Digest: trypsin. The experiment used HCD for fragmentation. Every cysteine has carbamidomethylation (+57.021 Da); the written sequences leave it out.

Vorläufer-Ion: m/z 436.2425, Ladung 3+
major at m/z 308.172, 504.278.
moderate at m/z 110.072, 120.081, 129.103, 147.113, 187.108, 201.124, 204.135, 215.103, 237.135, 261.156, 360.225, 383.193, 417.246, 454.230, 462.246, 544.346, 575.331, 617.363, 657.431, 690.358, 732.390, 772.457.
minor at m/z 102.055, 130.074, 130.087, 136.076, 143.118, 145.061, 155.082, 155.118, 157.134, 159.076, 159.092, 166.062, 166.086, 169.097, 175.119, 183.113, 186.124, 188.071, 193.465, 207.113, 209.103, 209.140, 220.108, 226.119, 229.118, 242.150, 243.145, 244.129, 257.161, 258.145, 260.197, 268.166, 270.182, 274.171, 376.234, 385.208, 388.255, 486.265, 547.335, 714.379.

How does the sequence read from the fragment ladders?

Precursor record: m/z 436.2425 | charge 3+ | neutral mass 1305.706 Da.

y ions in order from the C-terminus, measured from water plus a proton (19.018):
y1 147.113: +128.095 = K
y2 204.135: +57.022 = G
y3 261.156: +57.021 = G
y4 360.225: +99.069 = V
y5 417.246: +57.021 = G
y6 504.278: +87.032 = S
y7 617.363: +113.085 = L/I
y8 732.390: +115.027 = a gap consistent with D
From the end of the y ladder to the whole peptide (MH+): 574.32 = residues not identified by this step

b ladder (N-terminus first), start = proton (1.007):
b2 237.135: +236.128 = a gap that could be H + V
b3 308.172: +71.037 = A
b5 462.246: +154.074 = a gap that could be G + P
b6 575.331: +113.085 = L/I
b7 690.358: +115.027 = a gap consistent with D

The steps fix <236.128>A<154.074>L<115.027>LSGVGGK, where a mass stands for residues that they leave open. Each L may be isoleucine.

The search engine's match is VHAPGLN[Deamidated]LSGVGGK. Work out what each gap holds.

236.128 = VH (calculated 236.127)
154.074 = PG (calculated 154.074)
115.027 = N[Deamidated] (calculated 115.027)
Its calculated mass is 1305.704 Da, and the precursor gives 1305.706.

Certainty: 99%
Interpreted peaks:
* 110.072 = Imm-H
* 129.103 = y1-H2O
* 130.087 = y1-NH3
* 145.061 = internal SG
* 147.113 = y1
* 155.082 = internal PG
* 169.097 = internal AP
* 183.113 = internal LS-H2O
* 186.124 = y2-H2O
* 187.108 = y2-NH3
* 201.124 = internal LS
* 204.135 = y2
* 209.103 = internal HA
* 209.140 = a2
* 226.119 = internal APG
* 229.118 = internal LN[Deamidated]
* 237.135 = b2
* 243.145 = y3-H2O
* 244.129 = y3-NH3
* 258.145 = internal LSG
* 261.156 = y3
* 268.166 = internal PGL
* 308.172 = b3
* 360.225 = y4
* 383.193 = internal PGLN[Deamidated]
* 417.246 = y5
* 462.246 = b5
* 486.265 = y6-H2O
* 504.278 = y6
* 547.335 = a6
* 575.331 = b6
* 617.363 = y7
* 690.358 = b7
* 714.379 = y8-H2O
* 732.390 = y8